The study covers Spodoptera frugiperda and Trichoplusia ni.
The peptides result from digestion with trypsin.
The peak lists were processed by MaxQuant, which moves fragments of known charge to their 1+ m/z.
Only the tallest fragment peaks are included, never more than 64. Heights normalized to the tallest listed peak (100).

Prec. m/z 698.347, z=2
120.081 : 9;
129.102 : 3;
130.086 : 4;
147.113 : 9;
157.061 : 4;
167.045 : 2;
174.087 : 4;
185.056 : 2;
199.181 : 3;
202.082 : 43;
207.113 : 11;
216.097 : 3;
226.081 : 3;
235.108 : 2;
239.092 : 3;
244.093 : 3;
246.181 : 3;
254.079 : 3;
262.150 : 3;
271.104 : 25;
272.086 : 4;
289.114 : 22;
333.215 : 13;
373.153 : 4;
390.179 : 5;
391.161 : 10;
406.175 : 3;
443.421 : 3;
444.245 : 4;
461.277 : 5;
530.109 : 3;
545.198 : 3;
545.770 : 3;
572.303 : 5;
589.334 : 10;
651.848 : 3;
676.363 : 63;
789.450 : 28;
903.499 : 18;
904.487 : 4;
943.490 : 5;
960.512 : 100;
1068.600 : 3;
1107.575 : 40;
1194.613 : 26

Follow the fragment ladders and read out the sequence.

Precursor at m/z 698.347 and 2+, hence neutral mass 1394.679 Da.

In the y series, reading runs from the C-terminus and begins at water plus a proton (19.018):
y1 147.113: +128.095 = K
y2 246.181: +99.068 = V
y3 333.215: +87.034 = S
y4 461.277: +128.062 = Q
y5 589.334: +128.057 = Q
y6 676.363: +87.029 = S
y7 789.450: +113.087 = L/I
y8 903.499: +114.049 = N
y9 960.512: +57.013 = G
y10 1107.575: +147.063 = F
y11 1194.613: +87.038 = S
Step from the final y ion to the whole peptide (MH+): 201.07 = a gap that fits N + S (order open)

The b series is read from the N-terminus and starts from a proton (1.007):
b2 202.082: +201.075 = a gap that fits N + S (order open)
b3 289.114: +87.032 = S

Reading, N- to C-terminus: <gap 201.075>SFGNLSQQSVK (unresolved stretches are given as masses). L stands for leucine or isoleucine, which have the same mass.

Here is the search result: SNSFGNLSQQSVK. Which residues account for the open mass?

201.075: SN, 201.075 by calculation
Its calculated mass is 1394.679 Da, and the precursor gives 1394.679.

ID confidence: 0.99
Peak labels: imm F 120.081 | y1-H2O 129.102 | y1-NH3 130.086 | y1 147.113 | a2 174.087 | b2-NH3 185.056 | b2 202.082 | int. SF-CO 207.113 | int. SQ 216.097 | int. SF 235.108 | y2 246.181 | b3-H2O 271.104 | b3-NH3 272.086 | b3 289.114 | y3 333.215 | int. NSFG 406.175 | y4-NH3 444.245 | y4 461.277 | y10-NH3^2 545.770 | y5-NH3 572.303 | y5 589.334 | y6 676.363 | y7 789.450 | y8 903.499 | y9-NH3 943.490 | y9 960.512 | y10 1107.575 | y11 1194.613